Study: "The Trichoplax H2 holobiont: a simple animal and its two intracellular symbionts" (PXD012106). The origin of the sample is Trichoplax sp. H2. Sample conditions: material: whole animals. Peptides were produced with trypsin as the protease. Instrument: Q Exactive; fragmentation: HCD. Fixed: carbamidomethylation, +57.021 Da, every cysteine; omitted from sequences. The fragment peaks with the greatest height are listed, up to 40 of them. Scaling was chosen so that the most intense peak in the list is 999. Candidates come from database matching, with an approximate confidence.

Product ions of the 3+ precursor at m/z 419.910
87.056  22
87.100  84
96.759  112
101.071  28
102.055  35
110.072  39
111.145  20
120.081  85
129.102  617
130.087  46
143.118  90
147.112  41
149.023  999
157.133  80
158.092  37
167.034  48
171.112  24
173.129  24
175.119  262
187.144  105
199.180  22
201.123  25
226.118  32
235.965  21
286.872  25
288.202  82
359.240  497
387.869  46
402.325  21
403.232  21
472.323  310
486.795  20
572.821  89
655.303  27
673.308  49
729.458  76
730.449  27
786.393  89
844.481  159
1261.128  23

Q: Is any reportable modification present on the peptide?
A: No reportable modification.

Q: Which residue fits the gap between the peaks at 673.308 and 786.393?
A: The residue matching the gap of 113.085 is leucine or isoleucine (L/I), residue mass 113.084.

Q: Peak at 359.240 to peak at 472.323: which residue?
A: A difference of 113.083 is observed; it matches leucine or isoleucine (L/I), residue mass 113.084.

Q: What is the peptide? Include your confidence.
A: {"IGDKDGSLIALR": 0.99}

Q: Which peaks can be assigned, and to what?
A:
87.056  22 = n/a
87.100  84 = n/a
96.759  112 = n/a
101.071  28 = n/a
102.055  35 = n/a
110.072  39 = n/a
111.145  20 = n/a
120.081  85 = n/a
129.102  617 = n/a
130.087  46 = n/a
143.118  90 = a(2)
147.112  41 = n/a
149.023  999 = n/a
157.133  80 = n/a
158.092  37 = y(1)-NH3
167.034  48 = n/a
171.112  24 = b(2)
173.129  24 = internal SL-CO
175.119  262 = y(1)
187.144  105 = n/a
199.180  22 = n/a
201.123  25 = internal SL
226.118  32 = n/a
235.965  21 = n/a
286.872  25 = n/a
288.202  82 = y(2)
359.240  497 = y(3)
387.869  46 = n/a
402.325  21 = n/a
403.232  21 = n/a
472.323  310 = y(4)
486.795  20 = y(9)²⁺
572.821  89 = y(11)²⁺
655.303  27 = b(7)-H2O
673.308  49 = b(7)
729.458  76 = y(7)
730.449  27 = n/a
786.393  89 = b(8)
844.481  159 = y(8)
1261.128  23 = n/a

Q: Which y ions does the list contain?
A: y1, y2, y3, y4, y7, y8, y9 and y11.

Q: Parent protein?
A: 26S proteasome non-ATPase regulatory subunit 6 (TRIADDRAFT_18564, B3RI98, Trichoplax adhaerens), residues 111 to 122.